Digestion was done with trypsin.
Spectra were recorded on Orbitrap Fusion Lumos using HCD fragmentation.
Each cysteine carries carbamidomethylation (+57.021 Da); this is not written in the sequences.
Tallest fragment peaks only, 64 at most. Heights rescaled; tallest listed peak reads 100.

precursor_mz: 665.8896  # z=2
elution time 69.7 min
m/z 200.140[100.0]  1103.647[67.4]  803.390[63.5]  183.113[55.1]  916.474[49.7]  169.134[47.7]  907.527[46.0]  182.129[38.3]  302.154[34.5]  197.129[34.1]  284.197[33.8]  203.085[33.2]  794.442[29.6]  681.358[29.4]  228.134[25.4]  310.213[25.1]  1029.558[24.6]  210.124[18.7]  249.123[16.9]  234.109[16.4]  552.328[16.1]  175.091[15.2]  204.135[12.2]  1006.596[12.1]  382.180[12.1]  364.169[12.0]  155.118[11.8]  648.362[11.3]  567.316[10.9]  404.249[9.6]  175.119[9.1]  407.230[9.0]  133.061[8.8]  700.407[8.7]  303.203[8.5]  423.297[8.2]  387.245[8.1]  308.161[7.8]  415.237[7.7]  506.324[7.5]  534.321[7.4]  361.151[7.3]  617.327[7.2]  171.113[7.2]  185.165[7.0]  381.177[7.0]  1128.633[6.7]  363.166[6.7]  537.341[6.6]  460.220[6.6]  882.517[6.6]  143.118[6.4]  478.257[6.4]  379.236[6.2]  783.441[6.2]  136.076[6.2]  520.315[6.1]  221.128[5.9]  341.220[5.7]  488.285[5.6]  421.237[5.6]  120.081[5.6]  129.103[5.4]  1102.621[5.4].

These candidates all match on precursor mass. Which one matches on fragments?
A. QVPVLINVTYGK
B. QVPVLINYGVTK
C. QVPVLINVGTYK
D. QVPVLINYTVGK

QVPVLINYTVGK, labeled D. Matches (b and y ions) = 10 for A, 10 for B, 9 for C and 12 for D.

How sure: firm, 99%
Assigned peaks:
mz,ion
200.140,a2
1103.647,y10
907.527,y8
794.442,y7
681.358,y6
228.134,b2
310.213,int(PVL)
210.124,b2-H2O
552.328,y10 2+
204.135,y2
1006.596,y9
567.316,y5
404.249,y4
407.230,b4-NH3
700.407,int(PVLINY)
303.203,y3
423.297,int(PVLI)
308.161,b3-NH3
537.341,b5
136.076,immonium Y
520.315,b5-NH3
341.220,int(LIN)
129.103,y1-H2O
Likely also present: MAVILGEEELAR (2+), giving y1 175.119, b2 203.085, b3 302.154, b4 415.237, y4 488.285, y5 617.327, y7 803.390, y8 916.474, y9 1029.558, y10 1128.633